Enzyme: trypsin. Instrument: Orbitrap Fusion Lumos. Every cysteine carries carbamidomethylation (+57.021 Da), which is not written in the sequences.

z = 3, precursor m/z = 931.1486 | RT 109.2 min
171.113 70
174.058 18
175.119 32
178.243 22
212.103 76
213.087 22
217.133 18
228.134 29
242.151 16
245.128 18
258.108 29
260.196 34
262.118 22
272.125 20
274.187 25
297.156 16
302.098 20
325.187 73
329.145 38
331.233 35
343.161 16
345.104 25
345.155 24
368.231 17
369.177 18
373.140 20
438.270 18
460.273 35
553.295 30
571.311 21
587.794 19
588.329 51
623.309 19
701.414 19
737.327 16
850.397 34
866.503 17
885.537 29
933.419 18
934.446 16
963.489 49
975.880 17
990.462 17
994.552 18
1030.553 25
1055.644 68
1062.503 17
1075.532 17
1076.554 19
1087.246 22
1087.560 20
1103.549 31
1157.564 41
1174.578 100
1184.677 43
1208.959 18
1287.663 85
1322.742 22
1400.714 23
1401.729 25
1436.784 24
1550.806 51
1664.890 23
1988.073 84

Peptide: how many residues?
27 residues long.

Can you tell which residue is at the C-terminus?
Lysine, K.

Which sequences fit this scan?
AVGDEGGFAPNILDNHEGLALIQEAIK (confidence 99%)

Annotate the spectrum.
260.196 -> y2, 331.233 -> y3, 460.273 -> y4, 588.329 -> y5, 701.414 -> y6, 885.537 -> y8, 1055.644 -> y10, 1184.677 -> y11, 1550.806 -> y14, 1988.073 -> y18, 994.552 -> y18++, 171.113 -> b2, 228.134 -> b3, 343.161 -> b4, 571.311 -> y5-NH3, 1157.564 -> b23-H2O++, 242.151 -> int GLA, 262.118 -> int GGF, 272.125 -> int VGD, 302.098 -> int GDE, 325.187 -> int PNI, 329.145 -> int QEA, 438.270 -> int PNIL, 553.295 -> int PNILD

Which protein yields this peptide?
Enolase (g.32430, A0A1B6FWI2, Cuerna arida), residues 113 to 139.

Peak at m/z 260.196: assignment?
mz=260.196; ion=y2; description=the last 2 residues (IK), charge 1+

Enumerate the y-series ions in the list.
y2, y3, y4, y5, y6, y8, y10, y11, y14 and y18.